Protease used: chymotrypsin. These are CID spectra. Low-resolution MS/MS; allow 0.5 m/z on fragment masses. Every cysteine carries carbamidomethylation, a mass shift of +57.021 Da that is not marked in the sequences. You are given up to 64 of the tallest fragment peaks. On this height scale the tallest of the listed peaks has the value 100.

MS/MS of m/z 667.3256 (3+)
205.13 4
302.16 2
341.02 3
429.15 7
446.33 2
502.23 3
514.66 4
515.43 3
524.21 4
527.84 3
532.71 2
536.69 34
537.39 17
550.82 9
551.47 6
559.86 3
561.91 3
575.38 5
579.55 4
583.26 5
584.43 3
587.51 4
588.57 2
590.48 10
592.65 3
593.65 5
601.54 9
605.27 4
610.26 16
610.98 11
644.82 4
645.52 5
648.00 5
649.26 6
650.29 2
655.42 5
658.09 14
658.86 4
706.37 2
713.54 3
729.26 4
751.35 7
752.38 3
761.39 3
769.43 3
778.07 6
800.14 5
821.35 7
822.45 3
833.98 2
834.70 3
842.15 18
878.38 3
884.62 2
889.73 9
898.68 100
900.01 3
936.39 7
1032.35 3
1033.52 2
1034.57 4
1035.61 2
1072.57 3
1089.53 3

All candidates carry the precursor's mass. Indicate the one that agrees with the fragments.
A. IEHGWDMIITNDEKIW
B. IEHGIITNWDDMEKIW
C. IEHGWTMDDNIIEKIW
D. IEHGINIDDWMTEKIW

Answer: B
Matching the b and y ions to the spectrum gives 8 for A, 15 for B, 8 for C and 7 for D.

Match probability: 99%
Annotated peaks: y1 at 205.13; y3 at 446.33; y4 at 575.38; b10^2 at 590.48; y9-NH3^2 or y9-H2O^2 at 610.26; y5 at 706.37; y6 at 821.35; y6+i at 822.45; b14^2 at 842.15; b8 at 878.38; b15-H2O^2 at 889.73; b15^2 at 898.68; y7 at 936.39